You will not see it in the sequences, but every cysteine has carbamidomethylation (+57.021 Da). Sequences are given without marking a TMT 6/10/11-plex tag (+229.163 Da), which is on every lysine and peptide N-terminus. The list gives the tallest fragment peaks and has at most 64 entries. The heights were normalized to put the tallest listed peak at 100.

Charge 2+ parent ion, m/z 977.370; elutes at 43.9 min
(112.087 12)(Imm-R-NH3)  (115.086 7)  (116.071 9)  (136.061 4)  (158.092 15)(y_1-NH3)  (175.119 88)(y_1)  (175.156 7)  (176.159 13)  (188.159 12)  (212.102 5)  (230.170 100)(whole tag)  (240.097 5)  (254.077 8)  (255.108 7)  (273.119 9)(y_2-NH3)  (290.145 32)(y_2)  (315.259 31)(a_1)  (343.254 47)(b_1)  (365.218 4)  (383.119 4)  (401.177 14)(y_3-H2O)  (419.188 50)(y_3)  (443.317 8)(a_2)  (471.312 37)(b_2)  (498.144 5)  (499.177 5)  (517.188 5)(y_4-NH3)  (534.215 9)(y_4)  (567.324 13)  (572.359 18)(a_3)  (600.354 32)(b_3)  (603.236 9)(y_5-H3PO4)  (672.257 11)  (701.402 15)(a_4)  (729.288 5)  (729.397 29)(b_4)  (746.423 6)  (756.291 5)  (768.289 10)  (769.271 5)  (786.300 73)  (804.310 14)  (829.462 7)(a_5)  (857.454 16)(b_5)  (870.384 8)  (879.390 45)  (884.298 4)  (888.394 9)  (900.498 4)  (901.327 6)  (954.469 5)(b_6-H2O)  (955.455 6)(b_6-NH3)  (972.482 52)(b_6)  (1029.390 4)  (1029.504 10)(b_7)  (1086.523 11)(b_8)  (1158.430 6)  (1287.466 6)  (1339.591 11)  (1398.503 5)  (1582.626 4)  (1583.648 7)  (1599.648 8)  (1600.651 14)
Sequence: LQEEQDGGS(+79.97)S(+79.97)DEDR - confident
Molecular formula: C67[13C]4H115N20[15N]O39P2 | Matched intensity: 64% | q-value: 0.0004 | Source protein: Probable ATP-dependent RNA helicase DHX34 (DHX34, Q14147) | Residues: 741-754 | Measured neutral mass: 1952.725 Da | Stretches of unproven order: none

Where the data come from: In terms of species, the sample is from Homo sapiens. Recorded for this sample: strain: KKU-100; material: biliary tract cancer cells; extract: IMAC phosphopeptide enrichment. enzyme=trypsin. Data were collected on Q Exactive.